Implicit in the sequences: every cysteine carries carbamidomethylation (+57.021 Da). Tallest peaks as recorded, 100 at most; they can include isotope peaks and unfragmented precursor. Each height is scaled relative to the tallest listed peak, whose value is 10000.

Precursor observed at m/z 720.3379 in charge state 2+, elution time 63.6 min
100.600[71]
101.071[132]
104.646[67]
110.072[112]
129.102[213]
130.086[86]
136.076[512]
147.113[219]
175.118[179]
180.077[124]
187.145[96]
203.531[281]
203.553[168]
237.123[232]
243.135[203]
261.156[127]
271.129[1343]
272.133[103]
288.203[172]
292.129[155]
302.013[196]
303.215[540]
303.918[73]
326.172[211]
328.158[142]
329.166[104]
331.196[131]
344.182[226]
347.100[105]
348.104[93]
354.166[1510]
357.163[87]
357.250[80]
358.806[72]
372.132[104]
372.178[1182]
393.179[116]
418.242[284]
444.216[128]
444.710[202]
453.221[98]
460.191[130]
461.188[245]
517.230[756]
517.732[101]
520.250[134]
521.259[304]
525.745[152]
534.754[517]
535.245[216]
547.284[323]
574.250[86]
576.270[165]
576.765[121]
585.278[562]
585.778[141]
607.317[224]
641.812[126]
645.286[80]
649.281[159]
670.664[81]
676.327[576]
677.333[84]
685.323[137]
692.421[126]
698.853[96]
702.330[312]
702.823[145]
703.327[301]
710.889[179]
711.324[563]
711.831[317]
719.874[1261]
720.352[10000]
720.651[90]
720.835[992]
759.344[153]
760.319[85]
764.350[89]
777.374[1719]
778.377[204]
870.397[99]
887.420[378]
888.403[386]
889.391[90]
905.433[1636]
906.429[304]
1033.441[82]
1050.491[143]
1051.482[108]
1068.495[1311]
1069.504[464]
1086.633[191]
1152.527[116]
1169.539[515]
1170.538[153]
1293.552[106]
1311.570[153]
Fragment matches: y1 = 147.113 | y2 = 303.215 | y3 = 418.242 | y4 = 547.284 | y5 = 676.327 | y6 = 777.374 | y7 = 905.433 | y7(2+) = 453.221 | y8 = 1068.495 | y8(2+) = 534.754 | y9 = 1169.539 | y9(2+) = 585.278 | y10(2+) = 641.812 | b2 = 271.129 | b3 = 372.178 | b4 = 535.245 | b6 = 764.350 | b10 = 1293.552 | y1-H2O = 129.102 | y1-NH3 = 130.086 | y7-H2O = 887.420 | y7-NH3 = 888.403 | y7-H2O(2+) = 444.216 | y7-NH3(2+) = 444.710 | y8-H2O = 1050.491 | y8-H2O(2+) = 525.745 | y9-NH3 = 1152.527 | y9-H2O(2+) = 576.270 | y9-NH3(2+) = 576.765 | b3-H2O = 354.166 | b4-H2O = 517.230 | b5-H2O = 645.286 | a2 = 243.135 | a3 = 344.182 | p-H2O(2+) = 711.324 | internal DR = 272.133 | internal YQ = 292.129 | internal TYQ = 393.179 | imm Q = 101.071 | imm Y = 136.076 | y9(2+) iso1 = 585.778 | y5 iso1 = 677.333 | p-H2O(2+) iso1 = 711.831 | y6 iso1 = 778.377 | y7 iso1 = 906.429 | y8 iso1 = 1069.504 | y9 iso1 = 1170.538
Proposed peptide: [Formyl]-ELTYQTEEDRK
P(correct): 90%
Lower-ranked matches: n/a
Mods: formylation on the N-terminus
Formula: C60H94N16O25
Calculated mass: 1438.6576 Da
Intensity explained: 50%
Cleavages seen: 10 of 10

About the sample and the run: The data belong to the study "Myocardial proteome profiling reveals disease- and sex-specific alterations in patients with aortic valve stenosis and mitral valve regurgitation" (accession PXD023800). Source organism: Homo sapiens. Left ventricular myocardial biopsies from patients with aortic valve stenosis, mitral valve regurgitation and healthy donor hearts were profiled by label-free proteomics to find disease- and sex-specific protein changes. Individual samples were measured on an Orbitrap Fusion, and a pooled reference peptide mix from all groups was measured on a Q Exactive HF-X. Conditions of this sample: run type: pooled QC; method: Q Exactive HF-X, label-free data-dependent acquisition, unfractionated. Proteins were proteolysed with trypsin. Fragmentation method: HCD.